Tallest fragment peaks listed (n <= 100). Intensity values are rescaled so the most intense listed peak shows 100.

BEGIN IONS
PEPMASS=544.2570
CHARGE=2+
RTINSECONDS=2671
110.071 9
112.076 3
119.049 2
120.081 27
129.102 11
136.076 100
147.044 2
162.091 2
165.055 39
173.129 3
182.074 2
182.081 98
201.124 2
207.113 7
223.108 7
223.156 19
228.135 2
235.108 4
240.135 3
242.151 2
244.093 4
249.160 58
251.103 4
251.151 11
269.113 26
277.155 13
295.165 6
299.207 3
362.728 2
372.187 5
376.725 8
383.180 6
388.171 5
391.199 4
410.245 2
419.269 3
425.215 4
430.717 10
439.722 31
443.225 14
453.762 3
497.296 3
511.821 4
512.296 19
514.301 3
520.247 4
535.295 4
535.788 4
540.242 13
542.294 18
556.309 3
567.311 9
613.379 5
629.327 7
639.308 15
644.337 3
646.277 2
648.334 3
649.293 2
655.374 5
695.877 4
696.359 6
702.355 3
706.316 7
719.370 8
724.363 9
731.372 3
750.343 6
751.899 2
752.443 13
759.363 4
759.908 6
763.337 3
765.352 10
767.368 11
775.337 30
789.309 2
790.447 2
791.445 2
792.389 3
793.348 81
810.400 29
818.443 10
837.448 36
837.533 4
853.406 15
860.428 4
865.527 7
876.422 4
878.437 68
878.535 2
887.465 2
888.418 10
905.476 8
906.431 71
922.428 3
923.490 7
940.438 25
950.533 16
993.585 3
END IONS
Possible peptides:
- FSEREGSIY [99%]
Mods: none
Calculated monoisotopic mass: 1086.4982 Da
Precursor mass error: +1.2 ppm
Share of listed intensity explained: 48%
Source protein: Stabilin-1 (STAB1, Q9NY15)
Position in protein: 1674-1682
Organism: Homo sapiens
Measured neutral mass: 1086.499 Da
Residues whose order the peaks leave open: none
Labelled peaks: imm. F = 120.081, imm. Y = 136.076, internal SI-CO = 173.129, y1 = 182.081, internal SI = 201.124, a2 = 207.113, b2 = 235.108, y2 = 295.165, b7-H2O^2 = 388.171, b4 = 520.247, b5 = 649.293, b6 = 706.316, y6 = 724.363, a7 = 765.352, b7-H2O = 775.337, b7 = 793.348, y7 = 853.406, a8 = 878.437, b8-H2O = 888.418, b8 = 906.431, y8-H2O = 922.428, y8 = 940.438
Probably mixed in: YLNEKAVSY [z=2] - y2 = 269.113, b2 = 277.155, b3 = 391.199, y5 = 567.311, b5 = 648.334, y6 = 696.359, b6 = 719.370, y7 = 810.400, b7 = 818.443, b8 = 905.476, y8 = 923.490

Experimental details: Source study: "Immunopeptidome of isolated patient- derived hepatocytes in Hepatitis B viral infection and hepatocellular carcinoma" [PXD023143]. Sample species: Homo sapiens. The sample: extract: HLA-I bound peptides (immunoprecipitation). Proteolytic digestion was not part of the sample preparation. Acquired on Orbitrap Fusion Lumos with HCD.